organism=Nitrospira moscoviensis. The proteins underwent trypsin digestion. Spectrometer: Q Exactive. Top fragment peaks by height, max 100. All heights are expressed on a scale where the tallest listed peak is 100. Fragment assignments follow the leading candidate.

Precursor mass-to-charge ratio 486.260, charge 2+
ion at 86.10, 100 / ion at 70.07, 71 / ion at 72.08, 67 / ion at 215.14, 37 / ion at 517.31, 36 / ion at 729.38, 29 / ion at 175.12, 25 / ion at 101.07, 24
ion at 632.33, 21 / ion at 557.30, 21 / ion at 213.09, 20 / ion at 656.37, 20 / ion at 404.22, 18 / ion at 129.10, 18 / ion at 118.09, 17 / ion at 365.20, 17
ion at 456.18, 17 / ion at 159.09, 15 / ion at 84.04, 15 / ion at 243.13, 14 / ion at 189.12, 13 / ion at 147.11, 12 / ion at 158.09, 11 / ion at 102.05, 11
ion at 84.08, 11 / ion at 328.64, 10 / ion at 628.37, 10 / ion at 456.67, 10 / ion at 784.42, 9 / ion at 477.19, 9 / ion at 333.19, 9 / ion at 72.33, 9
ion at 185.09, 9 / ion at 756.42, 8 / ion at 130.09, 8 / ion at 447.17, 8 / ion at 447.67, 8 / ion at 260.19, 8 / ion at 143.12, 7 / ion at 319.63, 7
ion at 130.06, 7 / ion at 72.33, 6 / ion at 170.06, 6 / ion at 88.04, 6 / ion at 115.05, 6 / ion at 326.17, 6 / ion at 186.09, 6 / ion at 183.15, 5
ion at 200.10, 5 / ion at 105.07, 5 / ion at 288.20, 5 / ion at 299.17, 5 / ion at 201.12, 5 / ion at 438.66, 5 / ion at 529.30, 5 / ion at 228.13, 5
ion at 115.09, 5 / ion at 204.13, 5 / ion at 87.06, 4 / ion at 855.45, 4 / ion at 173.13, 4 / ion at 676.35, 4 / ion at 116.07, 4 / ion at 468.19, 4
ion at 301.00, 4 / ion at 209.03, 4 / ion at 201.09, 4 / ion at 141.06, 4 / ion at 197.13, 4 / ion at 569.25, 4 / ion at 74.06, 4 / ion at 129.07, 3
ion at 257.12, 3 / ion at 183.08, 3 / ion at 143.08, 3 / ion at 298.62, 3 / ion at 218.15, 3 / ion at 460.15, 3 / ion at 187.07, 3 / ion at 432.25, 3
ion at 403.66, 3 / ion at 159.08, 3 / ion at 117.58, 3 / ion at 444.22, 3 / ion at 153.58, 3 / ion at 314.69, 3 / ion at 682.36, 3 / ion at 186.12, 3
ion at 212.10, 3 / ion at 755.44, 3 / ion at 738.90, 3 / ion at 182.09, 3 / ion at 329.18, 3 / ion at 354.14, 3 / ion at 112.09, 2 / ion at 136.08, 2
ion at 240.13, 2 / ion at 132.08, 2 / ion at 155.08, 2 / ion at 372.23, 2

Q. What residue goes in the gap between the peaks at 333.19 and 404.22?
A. The two peaks differ by 71.03; this matches alanine (A), residue mass 71.04.

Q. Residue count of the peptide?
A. Residues: 9.

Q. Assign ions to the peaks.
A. y1 at 175.12 | y3 at 333.19 | y4 at 404.22 | y5 at 517.31 | y6 at 632.33 | y7 at 729.38 | y7²⁺ at 365.20 | b2 at 243.13 | y1-NH3 at 158.09 | a2 at 215.14 | internal-PDL at 326.17 | P immonium at 70.07 | E-H2O immonium at 84.04 | L/I immonium at 86.10 | D immonium at 88.04 | E immonium at 102.05 | R-NH3 immonium at 112.09

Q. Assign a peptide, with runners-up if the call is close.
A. LEPDLASAR
Chance of being right: 0.99